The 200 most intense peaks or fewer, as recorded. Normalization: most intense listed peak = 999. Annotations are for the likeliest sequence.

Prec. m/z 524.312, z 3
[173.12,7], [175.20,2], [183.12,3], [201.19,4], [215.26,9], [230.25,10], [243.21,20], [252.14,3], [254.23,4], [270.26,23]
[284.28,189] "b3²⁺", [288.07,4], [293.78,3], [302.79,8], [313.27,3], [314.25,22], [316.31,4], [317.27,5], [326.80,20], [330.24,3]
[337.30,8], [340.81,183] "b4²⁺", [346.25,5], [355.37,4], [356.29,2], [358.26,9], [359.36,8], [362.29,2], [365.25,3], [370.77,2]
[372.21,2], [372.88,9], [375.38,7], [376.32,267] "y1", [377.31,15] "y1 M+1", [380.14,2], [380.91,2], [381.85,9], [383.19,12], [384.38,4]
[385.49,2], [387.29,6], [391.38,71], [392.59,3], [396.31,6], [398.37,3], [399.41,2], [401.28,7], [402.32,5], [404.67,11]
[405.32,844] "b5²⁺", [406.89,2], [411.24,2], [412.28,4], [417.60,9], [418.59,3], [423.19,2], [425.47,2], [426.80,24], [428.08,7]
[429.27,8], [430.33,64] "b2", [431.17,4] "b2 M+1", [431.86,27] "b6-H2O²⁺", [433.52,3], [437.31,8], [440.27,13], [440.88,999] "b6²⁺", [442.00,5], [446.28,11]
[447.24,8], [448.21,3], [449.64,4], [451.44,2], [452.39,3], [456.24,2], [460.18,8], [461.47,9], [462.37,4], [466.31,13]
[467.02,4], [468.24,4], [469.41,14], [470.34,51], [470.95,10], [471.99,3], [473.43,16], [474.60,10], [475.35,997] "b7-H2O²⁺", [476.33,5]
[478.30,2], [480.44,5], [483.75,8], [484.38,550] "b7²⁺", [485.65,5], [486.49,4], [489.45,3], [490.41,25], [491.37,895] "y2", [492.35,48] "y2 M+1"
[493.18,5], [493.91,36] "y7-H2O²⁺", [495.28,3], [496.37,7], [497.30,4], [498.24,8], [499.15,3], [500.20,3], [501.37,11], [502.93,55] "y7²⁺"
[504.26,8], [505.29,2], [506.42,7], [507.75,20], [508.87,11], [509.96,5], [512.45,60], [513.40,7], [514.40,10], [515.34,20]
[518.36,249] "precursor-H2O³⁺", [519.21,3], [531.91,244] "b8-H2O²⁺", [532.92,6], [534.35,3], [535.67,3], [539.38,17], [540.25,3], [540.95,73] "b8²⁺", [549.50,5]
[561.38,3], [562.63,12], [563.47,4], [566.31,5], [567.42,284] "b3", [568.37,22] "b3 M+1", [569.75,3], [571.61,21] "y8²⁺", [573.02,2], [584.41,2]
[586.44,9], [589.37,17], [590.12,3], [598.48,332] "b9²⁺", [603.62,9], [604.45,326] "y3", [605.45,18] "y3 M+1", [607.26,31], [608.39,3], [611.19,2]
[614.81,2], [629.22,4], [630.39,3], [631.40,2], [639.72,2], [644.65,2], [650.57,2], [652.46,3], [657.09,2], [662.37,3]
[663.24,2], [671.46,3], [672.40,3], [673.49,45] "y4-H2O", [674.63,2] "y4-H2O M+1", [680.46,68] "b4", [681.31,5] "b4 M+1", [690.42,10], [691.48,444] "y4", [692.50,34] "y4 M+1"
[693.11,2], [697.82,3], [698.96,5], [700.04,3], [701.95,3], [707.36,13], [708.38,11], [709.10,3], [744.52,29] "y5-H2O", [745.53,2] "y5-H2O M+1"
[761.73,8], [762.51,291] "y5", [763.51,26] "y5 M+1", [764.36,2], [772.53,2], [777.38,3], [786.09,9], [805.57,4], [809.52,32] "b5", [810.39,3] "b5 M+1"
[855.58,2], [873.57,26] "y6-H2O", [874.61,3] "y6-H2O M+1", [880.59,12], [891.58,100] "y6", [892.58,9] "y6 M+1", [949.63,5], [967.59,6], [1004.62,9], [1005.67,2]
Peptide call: [TMT6plex]-SLHLEASLDK[TMT6plex]
Estimated confidence: 0.99
Elemental formula: C64[13C]8H121N15[15N]2O21; Monoisotopic mass: 1569.9132 Da; Explained intensity: 87%; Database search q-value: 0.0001; Source protein: Beta-arrestin-2 (ARRB2, P32121); Species: Homo sapiens; Neutral mass: 1569.914 Da; Stretches of unproven order: S1-L2

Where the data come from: In terms of species, the sample is from Homo sapiens. Proteolysis was carried out with trypsin. Spectra were acquired by CID fragmentation; the instrument was Orbitrap Fusion Lumos. Fragment tolerance: 0.5 m/z.